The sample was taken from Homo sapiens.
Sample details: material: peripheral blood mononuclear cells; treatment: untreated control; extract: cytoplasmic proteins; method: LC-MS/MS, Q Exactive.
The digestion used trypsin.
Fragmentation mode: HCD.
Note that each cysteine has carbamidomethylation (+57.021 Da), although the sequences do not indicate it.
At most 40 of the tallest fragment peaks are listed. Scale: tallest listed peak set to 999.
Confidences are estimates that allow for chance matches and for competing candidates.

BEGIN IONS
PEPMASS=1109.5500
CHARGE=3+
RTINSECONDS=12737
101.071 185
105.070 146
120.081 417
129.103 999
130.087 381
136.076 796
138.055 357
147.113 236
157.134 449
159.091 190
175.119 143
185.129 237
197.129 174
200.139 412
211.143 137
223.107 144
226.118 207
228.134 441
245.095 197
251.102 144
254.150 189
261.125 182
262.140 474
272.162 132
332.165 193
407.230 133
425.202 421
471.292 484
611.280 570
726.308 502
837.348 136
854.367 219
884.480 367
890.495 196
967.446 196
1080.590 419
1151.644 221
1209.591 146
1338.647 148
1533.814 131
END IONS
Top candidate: LASYLDKVQALEEANNDLENKIQDWYDK selected as M+1
Probability correct: 90%
Mods: none
Calculated mass: 3324.6150 Da
Explained intensity: 67%
Backbone bonds with an ion: 12 of 27
Protein match: Keratin, type I cytoskeletal 9 (KRT9, P35527)
Residues: 164-191
Ion assignments: y1-18 129.103, Imm-Y 136.076, y4 611.280, y5 726.308, y2 262.140, a2 157.134, int. VQ 228.134, y3 425.202, int. VQ-28 200.139, y1-17 130.087, b2 185.129, y1 147.113, y6 854.367, b8 890.495, y7 967.446, Imm-W 159.091, b3-18 254.150, Imm-Q 101.071, y10 1338.647, y9 1209.591, int. SY 251.102, int. SY-28 223.107, y6-17 837.348, b3 272.162